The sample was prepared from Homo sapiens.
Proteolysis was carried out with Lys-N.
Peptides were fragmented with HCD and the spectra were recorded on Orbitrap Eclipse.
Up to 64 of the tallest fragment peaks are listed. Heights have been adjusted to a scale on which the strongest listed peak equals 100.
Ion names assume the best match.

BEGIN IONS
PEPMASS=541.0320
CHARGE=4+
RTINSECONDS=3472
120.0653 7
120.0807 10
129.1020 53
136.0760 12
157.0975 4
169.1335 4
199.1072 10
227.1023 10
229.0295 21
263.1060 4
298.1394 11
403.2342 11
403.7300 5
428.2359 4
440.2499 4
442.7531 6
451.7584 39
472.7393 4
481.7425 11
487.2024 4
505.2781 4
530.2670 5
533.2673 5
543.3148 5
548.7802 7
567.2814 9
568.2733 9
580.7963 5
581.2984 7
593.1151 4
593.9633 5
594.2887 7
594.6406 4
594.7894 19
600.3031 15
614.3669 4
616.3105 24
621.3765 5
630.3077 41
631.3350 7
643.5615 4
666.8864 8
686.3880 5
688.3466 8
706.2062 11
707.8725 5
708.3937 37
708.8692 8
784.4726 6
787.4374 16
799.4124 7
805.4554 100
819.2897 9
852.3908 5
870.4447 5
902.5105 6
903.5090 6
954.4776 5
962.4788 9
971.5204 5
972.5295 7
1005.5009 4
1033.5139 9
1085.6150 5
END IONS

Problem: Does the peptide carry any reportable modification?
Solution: Yes: carbamidomethylation on C4.

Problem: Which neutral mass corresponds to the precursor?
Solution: It comes to 2160.099 Da, via (m/z − 1.00728) × 4.

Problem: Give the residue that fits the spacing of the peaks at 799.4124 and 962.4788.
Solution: They sit 163.0664 apart, and that matches tyrosine (Y) (residue mass 163.0633).

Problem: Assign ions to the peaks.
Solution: y_1 120.07, y_5 621.38, y_7 805.46, y_7++ 403.23, y_8 902.51, y_8++ 451.76, b_7 799.41, b_8 962.48, b_8++ 481.74, b_9++ 530.27, b_10++ 594.79, b_11++ 630.31, y_4-NH3 505.28, y_7-H2O 787.44, y_8-H2O++ 442.75, b_8-H2O++ 472.74, internal PE-CO 199.11, internal PE 227.10, internal PEA 298.14, Imm-F 120.08, Imm-Y 136.08, y_8 isotope 903.51

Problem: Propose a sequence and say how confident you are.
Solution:
- KVEC[Carbamidomethyl]GPKYPEAPPSVRFVT (high)